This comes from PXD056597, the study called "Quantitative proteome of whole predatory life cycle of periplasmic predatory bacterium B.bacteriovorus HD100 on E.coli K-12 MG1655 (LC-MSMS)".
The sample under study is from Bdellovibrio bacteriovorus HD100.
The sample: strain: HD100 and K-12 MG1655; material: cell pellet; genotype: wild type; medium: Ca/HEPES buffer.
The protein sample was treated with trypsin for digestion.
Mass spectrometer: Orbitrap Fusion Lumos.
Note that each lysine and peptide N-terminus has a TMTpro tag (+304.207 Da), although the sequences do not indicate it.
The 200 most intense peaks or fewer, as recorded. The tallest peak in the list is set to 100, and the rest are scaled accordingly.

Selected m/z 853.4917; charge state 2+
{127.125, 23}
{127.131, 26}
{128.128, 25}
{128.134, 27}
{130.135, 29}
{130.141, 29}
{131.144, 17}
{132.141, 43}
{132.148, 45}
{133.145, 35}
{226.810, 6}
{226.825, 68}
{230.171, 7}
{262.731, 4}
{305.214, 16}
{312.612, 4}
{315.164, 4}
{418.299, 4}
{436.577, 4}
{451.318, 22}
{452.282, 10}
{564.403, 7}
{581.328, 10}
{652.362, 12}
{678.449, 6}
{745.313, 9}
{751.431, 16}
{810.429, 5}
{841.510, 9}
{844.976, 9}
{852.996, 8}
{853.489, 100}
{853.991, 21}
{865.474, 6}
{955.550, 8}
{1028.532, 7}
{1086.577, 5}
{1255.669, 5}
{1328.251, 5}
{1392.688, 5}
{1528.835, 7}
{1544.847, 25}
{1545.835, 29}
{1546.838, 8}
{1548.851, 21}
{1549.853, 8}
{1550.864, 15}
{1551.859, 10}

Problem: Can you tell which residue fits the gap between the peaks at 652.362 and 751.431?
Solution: The match is valine (V): gap 99.069, residue mass 99.068.

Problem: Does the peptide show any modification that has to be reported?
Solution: Modifications to report: none.

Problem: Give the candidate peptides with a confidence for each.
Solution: {"FEAVNYNLK": "99%"}

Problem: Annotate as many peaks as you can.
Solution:
m/z 451.318: y1
m/z 564.403: y2
m/z 678.449: y3
m/z 841.510: y4
m/z 955.550: y5
m/z 452.282: b1
m/z 581.328: b2
m/z 652.362: b3
m/z 751.431: b4
m/z 865.474: b5
m/z 1028.532: b6
m/z 1255.669: b8
m/z 844.976: p-NH3(2+)
m/z 853.489: p(2+)
m/z 305.214: cleaved tag
m/z 127.125: reporter ion
m/z 127.131: reporter ion
m/z 128.128: reporter ion
m/z 128.134: reporter ion
m/z 130.135: reporter ion
m/z 130.141: reporter ion
m/z 131.144: reporter ion
m/z 132.141: reporter ion
m/z 132.148: reporter ion
m/z 133.145: reporter ion
m/z 853.991: p(2+) 13C